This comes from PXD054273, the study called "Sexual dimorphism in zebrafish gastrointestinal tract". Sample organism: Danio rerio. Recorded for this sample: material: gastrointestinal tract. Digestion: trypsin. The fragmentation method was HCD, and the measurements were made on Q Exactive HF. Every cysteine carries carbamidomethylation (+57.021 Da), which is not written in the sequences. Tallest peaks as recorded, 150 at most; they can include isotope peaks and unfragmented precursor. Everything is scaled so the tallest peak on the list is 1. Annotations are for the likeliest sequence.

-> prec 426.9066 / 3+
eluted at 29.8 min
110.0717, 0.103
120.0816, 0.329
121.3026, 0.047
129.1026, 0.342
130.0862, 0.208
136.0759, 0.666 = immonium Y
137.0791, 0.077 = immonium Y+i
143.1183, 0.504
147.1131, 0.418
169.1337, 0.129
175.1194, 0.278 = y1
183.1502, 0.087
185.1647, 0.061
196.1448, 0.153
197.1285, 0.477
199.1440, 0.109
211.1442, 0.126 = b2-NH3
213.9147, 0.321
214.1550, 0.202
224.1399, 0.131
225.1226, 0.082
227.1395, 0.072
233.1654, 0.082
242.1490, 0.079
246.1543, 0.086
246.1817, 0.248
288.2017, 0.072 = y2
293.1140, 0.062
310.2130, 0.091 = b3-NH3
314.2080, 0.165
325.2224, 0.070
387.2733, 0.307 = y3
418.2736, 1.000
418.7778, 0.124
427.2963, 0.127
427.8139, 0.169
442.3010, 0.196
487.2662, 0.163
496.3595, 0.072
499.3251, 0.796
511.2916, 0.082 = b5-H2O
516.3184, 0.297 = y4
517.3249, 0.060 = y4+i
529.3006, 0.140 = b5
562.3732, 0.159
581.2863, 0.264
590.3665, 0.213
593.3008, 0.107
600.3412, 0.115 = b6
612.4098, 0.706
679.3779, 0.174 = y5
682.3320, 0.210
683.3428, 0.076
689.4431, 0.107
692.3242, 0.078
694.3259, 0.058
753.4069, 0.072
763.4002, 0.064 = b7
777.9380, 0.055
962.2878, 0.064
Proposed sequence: KVVDSAYEVIR
Conf.: almost certain, 99%
Molecular formula: C57H95N15O18
Backbone bonds with an ion: 6 of 10
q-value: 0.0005
Protein match: L-lactate dehydrogenase B-B chain (ldhbb, Q6DGK2)
Protein's organism: Danio rerio
Measured neutral mass: 1277.698 Da